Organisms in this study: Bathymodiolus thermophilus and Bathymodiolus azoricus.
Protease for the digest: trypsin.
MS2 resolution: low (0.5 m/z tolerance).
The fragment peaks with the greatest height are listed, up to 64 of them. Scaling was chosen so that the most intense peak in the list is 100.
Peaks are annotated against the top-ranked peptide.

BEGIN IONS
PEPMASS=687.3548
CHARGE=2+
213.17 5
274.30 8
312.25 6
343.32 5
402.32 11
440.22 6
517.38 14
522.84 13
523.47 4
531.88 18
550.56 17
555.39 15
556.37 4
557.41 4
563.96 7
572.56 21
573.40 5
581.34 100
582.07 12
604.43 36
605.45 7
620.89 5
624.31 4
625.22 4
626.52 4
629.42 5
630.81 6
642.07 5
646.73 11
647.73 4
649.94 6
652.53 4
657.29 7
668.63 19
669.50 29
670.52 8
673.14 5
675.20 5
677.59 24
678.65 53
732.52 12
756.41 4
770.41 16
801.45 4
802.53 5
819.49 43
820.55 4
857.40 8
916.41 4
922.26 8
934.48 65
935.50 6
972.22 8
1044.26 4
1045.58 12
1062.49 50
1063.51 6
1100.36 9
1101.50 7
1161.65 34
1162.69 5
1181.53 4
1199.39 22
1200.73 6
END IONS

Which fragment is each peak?
581.34 (y10++); 934.48 (y8); 678.65 (parent-H2O++); 1062.49 (y9); 819.49 (y7); 604.43 (y5); 1161.65 (y10); 572.56 (y10-H2O++); 531.88 (y9++); 770.41 (b7); 555.39 (b5); 517.38 (y4); 522.84 (y9-H2O++); 732.52 (y6); 1045.58 (y9-NH3); 402.32 (y3); 1100.36 (b10); 857.40 (b8); 274.30 (y2); 605.45 (y5 isotope); 1101.50 (b10 isotope); 1063.51 (y9 isotope); 440.22 (b4); 935.50 (y8 isotope); 312.25 (b3); 213.17 (b2); 1162.69 (y10 isotope); 802.53 (y7-NH3); 820.55 (y7 isotope); 624.31 (b6-H2O); 1181.53 (b11-H2O); 916.41 (y8-H2O); 801.45 (y7-H2O); 556.37 (b5 isotope)

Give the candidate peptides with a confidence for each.
IVVQDSQSDQVR [99%]